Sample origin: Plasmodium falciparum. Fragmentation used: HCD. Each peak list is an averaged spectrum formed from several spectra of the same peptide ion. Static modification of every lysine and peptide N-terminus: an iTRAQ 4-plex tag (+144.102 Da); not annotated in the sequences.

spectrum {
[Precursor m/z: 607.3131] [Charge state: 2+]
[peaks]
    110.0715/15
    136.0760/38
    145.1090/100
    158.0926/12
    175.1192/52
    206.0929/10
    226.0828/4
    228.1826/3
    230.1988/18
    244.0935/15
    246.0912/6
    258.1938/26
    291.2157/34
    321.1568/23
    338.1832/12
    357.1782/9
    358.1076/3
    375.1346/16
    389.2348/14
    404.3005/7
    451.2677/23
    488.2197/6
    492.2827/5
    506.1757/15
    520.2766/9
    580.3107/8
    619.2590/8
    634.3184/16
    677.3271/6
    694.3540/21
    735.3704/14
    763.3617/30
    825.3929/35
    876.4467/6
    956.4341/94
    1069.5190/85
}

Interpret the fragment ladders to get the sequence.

Precursor (2+) at m/z 607.3131: neutral mass 1212.612 Da.

From a start of water plus a proton (19.018), the y ions read from the C-terminal end:
y1 175.1192: +156.1014 = R
y2 338.1832: +163.0640 = Y
y3 451.2677: +113.0845 = L/I
y4 580.3107: +129.0430 = E
y5 694.3540: +114.0433 = N
y6 825.3929: +131.0389 = M
y7 956.4341: +131.0412 = M
Difference between MH+ and the last y ion: 257.18 = L/I with the terminal +144.10

b ions, from the N-terminus, starting at a proton (1.007):
b1 258.1938: +257.1865 = L/I with the terminal +144.10
b2 389.2348: +131.0410 = M
b3 520.2766: +131.0418 = M
b4 634.3184: +114.0418 = N
b5 763.3617: +129.0433 = E
b6 876.4467: +113.0850 = L/I
Subtracting water and the last b ion from MH+: 319.16 = a gap that fits R + Y (order open)

Match = IMMNEIYR, mass (calc.) = 1212.612 Da. The steps do not tell L from I, so the letters chosen there are not shown by the ladders.

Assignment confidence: 0.99
Peaks accounted for: {"cleaved tag": 145.11, "y7": 956.43, "y1": 175.12, "immonium Y": 136.08, "y6": 825.39, "b5": 763.36, "b1": 258.19, "y3": 451.27, "y2-17": 321.16, "y5": 694.35, "a1": 230.20, "internal MNE": 375.13, "b4": 634.32, "internal NE": 244.09, "internal MMNE": 506.18, "a5": 735.37, "b2": 389.23, "y1-17": 158.09, "y2": 338.18, "internal NEI": 357.18, "b3": 520.28, "y4": 580.31, "internal MN": 246.09, "b6": 876.45, "internal MNEI": 488.22, "y5-17": 677.33, "a3": 492.28, "internal NE-18": 226.08}